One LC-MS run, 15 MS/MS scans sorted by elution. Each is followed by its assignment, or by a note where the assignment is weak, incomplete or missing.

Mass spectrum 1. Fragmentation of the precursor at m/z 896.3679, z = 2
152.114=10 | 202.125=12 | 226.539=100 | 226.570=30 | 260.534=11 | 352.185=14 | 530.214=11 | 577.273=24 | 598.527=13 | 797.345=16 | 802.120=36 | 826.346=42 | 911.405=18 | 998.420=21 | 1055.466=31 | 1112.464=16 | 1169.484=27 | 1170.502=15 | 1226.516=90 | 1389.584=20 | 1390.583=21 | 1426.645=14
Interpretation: unknown

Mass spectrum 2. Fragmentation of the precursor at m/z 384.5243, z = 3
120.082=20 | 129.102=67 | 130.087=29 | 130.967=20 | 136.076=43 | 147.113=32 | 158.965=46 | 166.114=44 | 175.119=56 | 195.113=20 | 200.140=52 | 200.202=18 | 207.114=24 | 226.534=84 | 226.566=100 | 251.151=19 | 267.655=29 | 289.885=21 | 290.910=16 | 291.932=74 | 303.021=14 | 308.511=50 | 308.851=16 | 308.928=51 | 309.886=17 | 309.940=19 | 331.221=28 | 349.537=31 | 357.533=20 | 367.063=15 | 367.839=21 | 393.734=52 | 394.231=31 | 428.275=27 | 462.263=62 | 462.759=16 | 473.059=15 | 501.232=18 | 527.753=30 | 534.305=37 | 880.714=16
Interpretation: unidentified

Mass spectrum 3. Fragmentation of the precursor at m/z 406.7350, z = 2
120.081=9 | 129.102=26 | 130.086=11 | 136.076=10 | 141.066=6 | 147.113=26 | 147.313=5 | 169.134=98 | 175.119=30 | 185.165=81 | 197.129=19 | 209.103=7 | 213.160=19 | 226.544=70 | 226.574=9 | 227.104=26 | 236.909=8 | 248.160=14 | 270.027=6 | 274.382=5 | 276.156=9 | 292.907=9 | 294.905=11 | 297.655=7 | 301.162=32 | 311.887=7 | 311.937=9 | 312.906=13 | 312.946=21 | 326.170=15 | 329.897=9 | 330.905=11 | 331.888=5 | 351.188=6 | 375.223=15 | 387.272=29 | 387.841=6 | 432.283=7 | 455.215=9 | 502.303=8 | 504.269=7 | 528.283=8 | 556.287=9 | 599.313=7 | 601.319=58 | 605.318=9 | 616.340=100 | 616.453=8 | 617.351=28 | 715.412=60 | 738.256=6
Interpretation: PVNDLVR, probability 80% or another sequence or form, probability 20%
Fragment ions:
169.134 → a2
175.119 → y1
197.129 → b2
387.272 → y3
502.303 → y4
599.313 → y5-17
616.340 → y5
715.412 → y6

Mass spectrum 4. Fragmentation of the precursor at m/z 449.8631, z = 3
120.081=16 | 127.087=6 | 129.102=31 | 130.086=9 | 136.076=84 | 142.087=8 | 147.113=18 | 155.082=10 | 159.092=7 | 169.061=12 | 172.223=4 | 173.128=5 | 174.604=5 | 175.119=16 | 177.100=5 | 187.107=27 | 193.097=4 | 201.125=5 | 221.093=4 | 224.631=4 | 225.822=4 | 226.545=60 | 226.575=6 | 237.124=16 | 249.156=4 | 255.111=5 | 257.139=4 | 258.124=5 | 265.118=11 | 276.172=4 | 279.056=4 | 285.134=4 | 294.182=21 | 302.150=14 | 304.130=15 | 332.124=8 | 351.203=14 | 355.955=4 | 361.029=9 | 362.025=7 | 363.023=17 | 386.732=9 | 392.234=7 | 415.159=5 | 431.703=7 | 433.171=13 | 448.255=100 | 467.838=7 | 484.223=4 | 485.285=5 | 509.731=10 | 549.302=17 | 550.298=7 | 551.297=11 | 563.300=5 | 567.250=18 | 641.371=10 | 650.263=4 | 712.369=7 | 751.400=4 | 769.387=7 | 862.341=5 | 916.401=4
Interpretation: DVDRPDC(cam)WER, probability 80% or another sequence or form, probability 20%
Fragment ions:
159.092 → imm. W
175.119 → y1
187.107 → a2
509.731 → y7^2
567.250 → y8^2
650.263 → y4
862.341 → y6

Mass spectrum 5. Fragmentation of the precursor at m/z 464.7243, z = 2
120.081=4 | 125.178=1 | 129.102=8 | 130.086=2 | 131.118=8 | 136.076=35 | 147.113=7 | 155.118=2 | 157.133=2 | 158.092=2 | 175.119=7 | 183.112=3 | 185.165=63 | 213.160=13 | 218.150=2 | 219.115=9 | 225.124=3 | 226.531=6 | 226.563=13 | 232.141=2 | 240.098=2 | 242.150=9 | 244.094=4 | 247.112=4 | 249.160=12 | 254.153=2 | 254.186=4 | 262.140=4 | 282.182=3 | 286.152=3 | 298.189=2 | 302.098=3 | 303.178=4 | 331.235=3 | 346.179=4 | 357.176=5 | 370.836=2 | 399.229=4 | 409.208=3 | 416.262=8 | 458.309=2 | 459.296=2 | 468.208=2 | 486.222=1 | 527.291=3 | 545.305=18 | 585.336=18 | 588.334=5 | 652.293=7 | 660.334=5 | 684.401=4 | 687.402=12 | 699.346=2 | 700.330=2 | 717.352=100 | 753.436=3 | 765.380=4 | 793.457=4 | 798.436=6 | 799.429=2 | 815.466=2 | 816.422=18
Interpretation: YLNEFDK, probability 75% or another sequence or form, probability 25%
Fragment ions:
120.081 → imm. F
129.102 → y1-18
130.086 → y1-17
136.076 → imm. Y
147.113 → y1
249.160 → a2
262.140 → y2
409.208 → y3
652.293 → y5
765.380 → y6
Probably co-isolated: LVGDELAGR (2+), giving y1 175.119, b2 213.160, y2 232.141, y3 303.178, y4 416.262, y5 545.305, y6 660.334, y7 717.352, y8 816.422

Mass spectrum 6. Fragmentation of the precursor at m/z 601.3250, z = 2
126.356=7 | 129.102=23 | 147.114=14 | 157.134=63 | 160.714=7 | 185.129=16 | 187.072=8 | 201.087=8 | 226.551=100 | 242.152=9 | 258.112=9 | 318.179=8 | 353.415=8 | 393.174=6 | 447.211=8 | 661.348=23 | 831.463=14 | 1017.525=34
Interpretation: ALDADDGVVKAK, probability 80% or another sequence or form, probability 20%
Fragment ions:
129.102 → y1-18
147.114 → y1
157.134 → a2
185.129 → b2
831.463 → y8
1017.525 → y10

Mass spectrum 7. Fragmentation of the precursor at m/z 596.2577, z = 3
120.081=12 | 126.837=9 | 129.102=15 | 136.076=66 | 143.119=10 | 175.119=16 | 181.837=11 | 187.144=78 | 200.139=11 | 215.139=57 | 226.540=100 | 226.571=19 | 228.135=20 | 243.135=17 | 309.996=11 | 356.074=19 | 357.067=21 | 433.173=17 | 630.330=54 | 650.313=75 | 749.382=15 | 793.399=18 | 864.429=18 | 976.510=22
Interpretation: unknown

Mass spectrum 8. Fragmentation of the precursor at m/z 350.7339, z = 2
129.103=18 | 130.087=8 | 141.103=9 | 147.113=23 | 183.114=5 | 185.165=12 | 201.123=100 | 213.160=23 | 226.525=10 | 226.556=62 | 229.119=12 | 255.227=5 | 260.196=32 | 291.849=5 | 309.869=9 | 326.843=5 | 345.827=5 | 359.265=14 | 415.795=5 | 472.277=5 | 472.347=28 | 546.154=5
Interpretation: not identified

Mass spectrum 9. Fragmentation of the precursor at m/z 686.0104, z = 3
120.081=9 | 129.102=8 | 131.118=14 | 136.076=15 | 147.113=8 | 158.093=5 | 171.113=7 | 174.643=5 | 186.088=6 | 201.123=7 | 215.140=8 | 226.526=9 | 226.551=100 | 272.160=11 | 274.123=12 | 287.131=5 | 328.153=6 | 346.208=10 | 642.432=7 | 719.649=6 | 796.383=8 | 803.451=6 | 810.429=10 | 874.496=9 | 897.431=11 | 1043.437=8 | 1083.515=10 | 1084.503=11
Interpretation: LC(cam)YGLDQDHVDPIAIAQK, probability 60% or another sequence or form, probability 40%
Fragment ions:
129.102 → y1-18
136.076 → imm. Y
147.113 → y1
274.123 → b2
346.208 → y3
810.429 → y15^2

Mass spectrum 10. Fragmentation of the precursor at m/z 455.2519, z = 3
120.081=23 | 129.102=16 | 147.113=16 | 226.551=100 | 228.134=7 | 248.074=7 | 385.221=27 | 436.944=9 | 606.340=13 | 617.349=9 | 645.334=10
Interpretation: DRLPYLSC(cam)VLK, probability 90%
Backbone bonds with an ion: 4 of 10 | Protein match: Cytochrome P450 (FOMPIDRAFT_1123454, S8E4G8)
Fragment ions:
129.102 → y1-18
147.113 → y1
385.221 → b3
606.340 → y5
645.334 → b5

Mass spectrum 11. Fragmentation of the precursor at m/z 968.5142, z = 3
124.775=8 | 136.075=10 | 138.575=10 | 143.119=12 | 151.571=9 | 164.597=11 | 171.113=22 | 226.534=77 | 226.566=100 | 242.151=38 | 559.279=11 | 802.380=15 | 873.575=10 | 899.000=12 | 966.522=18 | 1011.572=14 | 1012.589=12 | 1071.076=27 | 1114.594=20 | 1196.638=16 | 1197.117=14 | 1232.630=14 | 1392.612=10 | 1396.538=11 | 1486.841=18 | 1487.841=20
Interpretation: unidentified

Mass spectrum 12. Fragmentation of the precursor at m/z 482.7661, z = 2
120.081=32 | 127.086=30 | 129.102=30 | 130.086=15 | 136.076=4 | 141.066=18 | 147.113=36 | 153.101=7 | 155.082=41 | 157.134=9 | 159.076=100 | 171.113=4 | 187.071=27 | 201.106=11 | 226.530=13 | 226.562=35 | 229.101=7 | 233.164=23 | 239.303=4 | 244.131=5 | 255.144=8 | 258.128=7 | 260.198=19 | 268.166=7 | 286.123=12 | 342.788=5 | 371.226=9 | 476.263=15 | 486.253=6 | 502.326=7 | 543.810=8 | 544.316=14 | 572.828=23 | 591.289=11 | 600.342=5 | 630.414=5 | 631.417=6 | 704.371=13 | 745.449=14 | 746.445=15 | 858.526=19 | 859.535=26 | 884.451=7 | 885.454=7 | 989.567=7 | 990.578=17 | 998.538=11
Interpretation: no reliable match
A peptide near this m/z would explain some peaks: DAIGPMLDKLEIK (3+), giving y1 147.113, b2 187.071, y2 260.198, y4 502.326, y5 630.414, y6 745.449, y7 858.526, y8 989.567

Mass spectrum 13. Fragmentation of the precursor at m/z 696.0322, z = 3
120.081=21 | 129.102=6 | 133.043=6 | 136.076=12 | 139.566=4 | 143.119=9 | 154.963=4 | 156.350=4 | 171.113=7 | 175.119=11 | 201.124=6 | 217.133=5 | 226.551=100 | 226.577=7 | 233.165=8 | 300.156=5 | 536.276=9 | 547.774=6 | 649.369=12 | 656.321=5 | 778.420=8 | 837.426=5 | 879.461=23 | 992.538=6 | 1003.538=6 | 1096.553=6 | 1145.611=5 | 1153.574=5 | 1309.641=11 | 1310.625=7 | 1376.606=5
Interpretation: AVVAHQLTNC(cam)LTEIFVDR, probability 90%
Backbone bonds with an ion: 7 of 17 | Protein match: amidase (FOMPIDRAFT_1133016, S8DR45)
Fragment ions:
120.081 → imm. F
133.043 → imm. C(cam)
143.119 → a2
171.113 → b2
175.119 → y1
536.276 → y4
547.774 → b10^2
649.369 → y5
778.420 → y6
879.461 → y7
992.538 → y8

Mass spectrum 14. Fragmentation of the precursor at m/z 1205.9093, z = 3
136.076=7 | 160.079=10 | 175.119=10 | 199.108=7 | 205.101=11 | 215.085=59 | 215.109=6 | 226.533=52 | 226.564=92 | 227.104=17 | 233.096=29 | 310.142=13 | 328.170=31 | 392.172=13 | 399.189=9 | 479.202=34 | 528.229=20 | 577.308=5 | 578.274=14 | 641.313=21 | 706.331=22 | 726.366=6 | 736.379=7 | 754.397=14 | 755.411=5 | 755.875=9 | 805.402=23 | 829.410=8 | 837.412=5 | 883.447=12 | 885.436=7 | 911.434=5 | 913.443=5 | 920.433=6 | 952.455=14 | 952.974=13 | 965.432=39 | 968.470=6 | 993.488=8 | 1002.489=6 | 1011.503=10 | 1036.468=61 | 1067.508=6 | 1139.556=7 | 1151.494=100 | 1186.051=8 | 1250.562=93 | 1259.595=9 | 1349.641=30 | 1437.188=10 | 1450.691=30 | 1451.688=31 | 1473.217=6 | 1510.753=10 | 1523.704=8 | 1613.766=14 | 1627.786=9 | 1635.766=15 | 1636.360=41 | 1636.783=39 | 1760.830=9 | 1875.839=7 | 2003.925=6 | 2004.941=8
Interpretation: none found

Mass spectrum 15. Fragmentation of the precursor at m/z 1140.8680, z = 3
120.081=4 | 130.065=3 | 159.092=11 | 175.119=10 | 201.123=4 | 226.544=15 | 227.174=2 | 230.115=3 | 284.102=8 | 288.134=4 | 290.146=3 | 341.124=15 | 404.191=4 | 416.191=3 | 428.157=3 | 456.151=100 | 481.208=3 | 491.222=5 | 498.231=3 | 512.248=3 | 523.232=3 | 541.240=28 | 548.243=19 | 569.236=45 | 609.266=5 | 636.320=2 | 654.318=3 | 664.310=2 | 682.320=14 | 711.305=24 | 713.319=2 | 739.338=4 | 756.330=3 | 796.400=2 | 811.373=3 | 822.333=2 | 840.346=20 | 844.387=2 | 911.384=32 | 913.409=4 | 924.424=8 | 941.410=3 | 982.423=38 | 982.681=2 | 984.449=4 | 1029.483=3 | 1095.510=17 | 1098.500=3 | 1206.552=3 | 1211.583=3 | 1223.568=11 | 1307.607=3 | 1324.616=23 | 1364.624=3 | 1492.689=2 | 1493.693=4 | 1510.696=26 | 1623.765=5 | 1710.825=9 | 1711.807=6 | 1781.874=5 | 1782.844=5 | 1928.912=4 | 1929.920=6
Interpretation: unassigned

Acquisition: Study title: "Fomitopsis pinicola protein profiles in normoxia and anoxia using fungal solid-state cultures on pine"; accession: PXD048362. The origin of the sample is Fomitopsis pinicola. The digesting enzyme was trypsin. Source instrument: Orbitrap Exploris 480.